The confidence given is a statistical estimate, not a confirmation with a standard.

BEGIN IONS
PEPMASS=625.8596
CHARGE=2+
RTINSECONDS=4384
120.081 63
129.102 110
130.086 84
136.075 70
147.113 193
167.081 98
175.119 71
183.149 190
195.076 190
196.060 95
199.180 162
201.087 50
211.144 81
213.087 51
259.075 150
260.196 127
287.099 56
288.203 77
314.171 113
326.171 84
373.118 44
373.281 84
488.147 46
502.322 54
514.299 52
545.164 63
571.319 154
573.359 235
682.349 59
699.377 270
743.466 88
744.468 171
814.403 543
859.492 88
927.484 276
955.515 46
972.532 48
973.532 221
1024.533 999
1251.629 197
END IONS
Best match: LIPLDQGPEIR, very strong, 99%
Mods: none
Elemental formula: C56H95N15O17
Error: +1.3 ppm
Matched intensity: 52%
Bond coverage: 8 of 10
Observed mass: 1249.705 Da
Residues the ladder does not order: P8-E9
What each peak is: 175.119 (y1), 183.149 (internal-IP-CO), 199.180 (a2), 211.144 (internal-IP), 288.203 (y2), 326.171 (internal-PLD), 514.299 (y4), 571.319 (y5), 682.349 (y6-NH3), 699.377 (y6), 814.403 (y7), 927.484 (y8), 1024.533 (y9)

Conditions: The enzyme used for digestion was trypsin. Instrument for these spectra: Orbitrap Fusion Lumos.